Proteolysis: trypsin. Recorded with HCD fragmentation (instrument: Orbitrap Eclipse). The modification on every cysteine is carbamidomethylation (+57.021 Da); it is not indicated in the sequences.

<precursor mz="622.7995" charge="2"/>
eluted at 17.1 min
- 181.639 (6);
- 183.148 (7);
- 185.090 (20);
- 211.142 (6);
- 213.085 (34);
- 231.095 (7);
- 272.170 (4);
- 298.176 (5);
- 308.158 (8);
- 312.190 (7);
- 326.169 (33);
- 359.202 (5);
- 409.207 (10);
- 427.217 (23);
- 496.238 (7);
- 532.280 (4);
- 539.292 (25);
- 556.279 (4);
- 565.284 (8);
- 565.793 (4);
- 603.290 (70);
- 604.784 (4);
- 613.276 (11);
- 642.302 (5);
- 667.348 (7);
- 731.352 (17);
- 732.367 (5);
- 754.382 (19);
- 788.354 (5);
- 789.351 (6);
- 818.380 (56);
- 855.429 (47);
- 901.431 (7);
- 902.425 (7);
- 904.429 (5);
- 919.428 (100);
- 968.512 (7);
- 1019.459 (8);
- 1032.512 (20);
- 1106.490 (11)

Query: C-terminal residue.
Arginine, R.

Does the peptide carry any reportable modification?
Yes. Modification(s): oxidation on M8.

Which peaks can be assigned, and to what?
183.148 = int PI-CO, 185.090 = a2, 211.142 = int PI, 213.085 = b2, 272.170 = y2, 298.176 = a3, 308.158 = b3-H2O, 312.190 = int PIT, 326.169 = b3, 359.202 = y3, 409.207 = b4-H2O, 427.217 = b4, 496.238 = b5-H2O, 539.292 = y5-CH4SO, 556.279 = y10-H2O 2+, 565.284 = y10 2+, 603.290 = y5, 642.302 = b6, 667.348 = y6-CH4SO, 731.352 = y6, 754.382 = y7-CH4SO, 818.380 = y7, 855.429 = y8-CH4SO, 919.428 = y8, 968.512 = y9-CH4SO, 1032.512 = y9

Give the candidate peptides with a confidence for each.
1) DPITSQPM[Oxidation]SPR (prob. 99%)